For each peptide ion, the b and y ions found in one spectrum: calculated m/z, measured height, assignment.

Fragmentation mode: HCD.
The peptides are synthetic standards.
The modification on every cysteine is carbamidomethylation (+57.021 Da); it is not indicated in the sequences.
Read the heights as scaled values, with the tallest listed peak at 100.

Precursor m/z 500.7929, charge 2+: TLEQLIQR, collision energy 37
175.119:24 <y1>
215.139:37 <b2>
265.176:1 <y4²⁺>
303.178:22 <y2>
329.206:1 <y5²⁺>
344.182:4 <b3>
416.262:28 <y3>
472.240:2 <b4>
529.346:32 <y4>
585.324:1 <b5>
657.404:44 <y5>
786.447:100 <y6>
899.531:5 <y7>

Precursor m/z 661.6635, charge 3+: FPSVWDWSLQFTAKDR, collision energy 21
175.119:6 <y1>
245.128:17 <b2>
332.160:6 <b3>
431.229:6 <b4>
433.230:4 <y7²⁺>
533.288:20 <y9²⁺>
590.326:5 <y5>
626.328:20 <y10²⁺>
683.841:7 <y11²⁺>
737.394:6 <y6>
776.881:81 <y12²⁺>
826.415:15 <y13²⁺>
865.453:6 <y7>
869.931:100 <y14²⁺>
904.936:17 <b15²⁺>
918.457:23 <y15²⁺>
1065.569:32 <y9>

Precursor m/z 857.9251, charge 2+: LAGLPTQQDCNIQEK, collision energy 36
147.113:6 <y1>
185.128:42 <b2>
242.150:100 <b3>
276.155:7 <y2>
355.234:2 <b4>
404.214:9 <y3>
517.298:6 <y4>
517.732:1 <y8²⁺>
581.761:1 <y9²⁺>
631.341:5 <y5>
680.812:5 <y11²⁺>
791.372:12 <y6>
906.399:11 <y7>
1034.457:8 <y8>
1162.516:4 <y9>
1263.563:5 <y10>
1360.616:14 <y11>
1530.722:1 <y13>

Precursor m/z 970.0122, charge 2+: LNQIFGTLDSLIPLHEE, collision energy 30
228.134:10 <b2>
356.193:52 <b3>
414.162:22 <y3>
469.277:12 <b4>
527.246:2 <y4>
616.345:3 <b5>
624.299:100 <y5>
673.367:1 <b6>
737.383:10 <y6>
774.414:2 <b7>
850.467:2 <y7>
887.499:1 <b8>
937.499:7 <y8>
1002.525:1 <b9>
1052.526:8 <y9>
1089.557:2 <b10>
1165.610:5 <y10>
1266.658:3 <y11>
1315.726:1 <b12>
1323.679:15 <y12>
1470.747:18 <y13>
1583.832:3 <y14>

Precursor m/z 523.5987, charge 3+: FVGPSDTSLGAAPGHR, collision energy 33
175.119:15 <y1>
233.630:33 <y4²⁺>
247.144:21 <b2>
269.148:5 <y5²⁺>
304.166:4 <b3>
312.178:2 <y2>
333.178:4 <y7²⁺>
369.199:8 <y3>
466.252:100 <y4>
537.289:33 <y5>
541.273:4 <y11²⁺>
584.789:5 <y12²⁺>
608.326:22 <y6>
633.315:12 <y13²⁺>
661.826:50 <y14²⁺>
665.348:90 <y7>
704.325:9 <b7>
778.432:18 <y8>
791.357:7 <b8>
865.464:16 <y9>
961.463:4 <b10>
966.512:12 <y10>
1081.538:4 <y11>
1168.571:6 <y12>

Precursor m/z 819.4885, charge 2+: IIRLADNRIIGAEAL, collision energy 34
132.102:8 <y1>
203.139:10 <y2>
227.175:11 <b2>
332.182:1 <y3>
383.277:18 <b3>
403.219:1 <y4>
460.240:2 <y5>
476.788:18 <b8²⁺>
496.361:2 <b4>
533.330:4 <b9²⁺>
567.398:5 <b5>
573.324:2 <y6>
589.872:6 <b10²⁺>
618.383:4 <b11²⁺>
653.901:6 <b12²⁺>
682.425:100 <b6>
686.408:1 <y7>
706.404:8 <y13²⁺>
718.423:31 <b13²⁺>
753.941:7 <b14²⁺>
762.946:78 <y14²⁺>
796.468:4 <b7>
842.509:3 <y8>
952.569:1 <b8>
956.552:69 <y9>
1071.579:5 <y10>
1142.616:10 <y11>
1255.700:14 <y12>

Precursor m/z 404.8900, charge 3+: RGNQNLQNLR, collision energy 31
164.590:2 <b3²⁺>
175.119:31 <y1>
214.130:9 <b2>
228.619:3 <b4²⁺>
285.641:5 <b5²⁺>
288.203:15 <y2>
322.198:1 <y5²⁺>
328.173:39 <b3>
342.183:5 <b6²⁺>
402.246:72 <y3>
456.231:58 <b4>
530.305:100 <y4>
570.274:86 <b5>
643.389:25 <y5>
683.358:15 <b6>
757.432:8 <y6>

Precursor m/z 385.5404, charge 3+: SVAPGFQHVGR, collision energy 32
175.119:58 <y1>
187.108:80 <b2>
232.140:31 <y2>
234.638:8 <y4²⁺>
258.145:14 <b3>
331.209:34 <y3>
372.201:5 <y6²⁺>
400.712:43 <y7²⁺>
449.238:100 <y8²⁺>
468.268:67 <y4>
596.326:44 <y5>
743.395:27 <y6>
800.416:83 <y7>
897.469:7 <y8>

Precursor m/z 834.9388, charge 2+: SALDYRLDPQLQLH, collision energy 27
156.077:100 <y1>
159.076:4 <b2>
269.161:47 <y2>
272.160:3 <b3>
387.187:3 <b4>
397.219:14 <y3>
467.735:1 <b8²⁺>
510.303:8 <y4>
516.261:1 <b9²⁺>
550.251:1 <b5>
560.317:1 <y9²⁺>
636.833:13 <b11²⁺>
638.362:1 <y5>
641.849:42 <y10²⁺>
699.362:3 <y11²⁺>
700.862:11 <b12²⁺>
706.352:4 <b6>
735.415:61 <y6>
755.904:3 <y12²⁺>
757.404:7 <b13²⁺>
791.423:2 <y13²⁺>
819.436:4 <b7>
850.442:3 <y7>
934.463:81 <b8>
963.526:2 <y8>
1031.516:1 <b9>
1119.627:1 <y9>
1159.574:13 <b10>
1272.658:16 <b11>
1282.690:1 <y10>
1397.717:1 <y11>
1400.717:23 <b12>
1513.801:30 <b13>

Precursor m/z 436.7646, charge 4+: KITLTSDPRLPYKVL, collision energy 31
132.102:12 <y1>
231.170:18 <y2>
242.186:10 <b2>
329.211:7 <y8³⁺>
343.234:30 <b3>
359.265:4 <y3>
380.216:5 <b7²⁺>
456.318:37 <b4>
493.313:100 <y8²⁺>
522.329:2 <y4>
550.827:3 <y9²⁺>
557.366:3 <b5>
594.343:14 <y10²⁺>
619.381:3 <y5>
644.398:23 <b6>
644.867:6 <y11²⁺>
759.425:2 <b7>
985.619:2 <y8>

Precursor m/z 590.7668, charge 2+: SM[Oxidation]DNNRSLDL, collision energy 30
132.102:18 <y1>
235.075:28 <b2>
247.129:41 <y2>
350.102:6 <b3>
360.213:1 <y3>
367.648:6 <b6²⁺>
411.164:13 <b7²⁺>
467.706:3 <b8²⁺>
525.219:28 <b9²⁺>
547.251:2 <y9²⁺>
603.346:7 <y5>
717.389:13 <y6>
734.289:10 <b6>
821.321:14 <b7>
831.432:29 <y7>
934.405:32 <b8>
946.459:100 <y8>
1049.432:21 <b9>

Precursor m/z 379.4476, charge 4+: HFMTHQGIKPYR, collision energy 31
175.119:65 <y1>
218.121:21 <y3²⁺>
282.169:3 <y4²⁺>
285.135:19 <b2>
327.644:4 <b5²⁺>
333.523:2 <y8³⁺>
338.182:34 <y2>
367.221:5 <y6²⁺>
391.674:17 <b6²⁺>
416.175:6 <b3>
420.185:42 <b7²⁺>
431.251:4 <y7²⁺>
435.235:100 <y3>
499.780:7 <y8²⁺>
517.223:9 <b4>
550.304:6 <y9²⁺>
563.330:14 <y4>
615.824:2 <y10²⁺>
654.282:9 <b5>
676.414:2 <y5>
733.436:7 <y6>
839.362:2 <b7>
861.494:5 <y7>